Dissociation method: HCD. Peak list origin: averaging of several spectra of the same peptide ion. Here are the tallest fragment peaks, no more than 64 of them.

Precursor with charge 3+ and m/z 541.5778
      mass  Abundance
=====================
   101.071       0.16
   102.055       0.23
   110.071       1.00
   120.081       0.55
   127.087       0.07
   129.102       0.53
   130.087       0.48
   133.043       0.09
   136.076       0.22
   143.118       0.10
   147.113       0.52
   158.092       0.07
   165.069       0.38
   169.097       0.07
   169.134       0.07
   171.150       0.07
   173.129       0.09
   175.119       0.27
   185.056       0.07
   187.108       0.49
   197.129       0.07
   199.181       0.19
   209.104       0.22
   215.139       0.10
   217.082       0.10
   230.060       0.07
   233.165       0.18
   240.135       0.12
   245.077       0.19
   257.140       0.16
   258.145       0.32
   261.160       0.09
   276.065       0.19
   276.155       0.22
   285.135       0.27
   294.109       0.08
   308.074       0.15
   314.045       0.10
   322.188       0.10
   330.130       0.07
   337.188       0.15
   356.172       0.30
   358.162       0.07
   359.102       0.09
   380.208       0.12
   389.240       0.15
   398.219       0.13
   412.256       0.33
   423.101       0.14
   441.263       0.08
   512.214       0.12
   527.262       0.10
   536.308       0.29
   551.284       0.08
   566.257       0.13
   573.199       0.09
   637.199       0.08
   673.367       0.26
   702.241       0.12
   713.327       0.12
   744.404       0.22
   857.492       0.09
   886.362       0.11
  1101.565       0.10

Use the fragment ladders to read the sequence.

With m/z 541.5778 and charge 3+, the precursor has a neutral mass of 1621.712 Da.

y series from the C-terminal end, starting value H2O + H+ (19.018):
y1 147.113: +128.095 = K
y2 276.155: +129.042 = E
y3 389.240: +113.085 = L/I
y4 536.308: +147.068 = F
y5 673.367: +137.059 = H
y6 744.404: +71.037 = A
y7 857.492: +113.088 = L/I
y9 1101.565: +244.073 = a gap that fits D + E, or M(+15.99) + P (order open)
Between the last y ion and the whole peptide (MH+): 521.15 = a gap of unknown composition

b ladder from the N-terminus, baseline proton = 1.007:
b? 308.074: +307.067 = a gap of unknown composition
b? 423.101: +115.027 = D
b? 637.199: +214.098 = a gap that fits D + V (order open)

b 423.101 plus y 1101.565 differs from the neutral mass plus two protons by 99.06 = V
b 637.199 plus y 1101.565 differs from the neutral mass plus two protons by 115.04 = D
b 637.199 plus y 857.492 differs from the neutral mass plus two protons by 129.04 = E

From these steps alone: <gap 307.067>DVDELAHFLEK. I and L are not distinguished.

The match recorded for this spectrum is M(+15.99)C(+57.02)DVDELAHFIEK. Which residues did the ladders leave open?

- M(+15.99)C(+57.02): calculated 307.066, observed 307.067
Whole peptide: calculated 1621.712 Da, measured 1621.712.

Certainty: 99%
Peak labels: {"y1": 147.11, "y2": 276.16, "y3": 389.24, "y4": 536.31, "y5": 673.37, "y5^2+": 337.19, "y6": 744.40, "y7": 857.49, "y9": 1101.57, "y9^2+": 551.28, "b2": 308.07, "b3": 423.10, "b5": 637.20, "y1-18": 129.10, "y1-17": 130.09, "y2-18": 258.15, "b3-64": 359.10, "b5-64": 573.20, "b6-64": 702.24, "b8-64": 886.36, "internal AH": 209.10, "internal DE-28": 217.08, "internal FI-28": 233.17, "internal DE": 245.08, "internal HF-28": 257.14, "internal FI": 261.16, "internal C(+57.02)D": 276.07, "internal HF": 285.14, "internal LAH": 322.19, "internal DVD": 330.13, "internal AHF": 356.17, "internal DEL": 358.16, "internal HFI": 398.22, "internal HFIE": 527.26, "immonium E": 102.06, "immonium H": 110.07, "immonium F": 120.08, "immonium C(cam)": 133.04}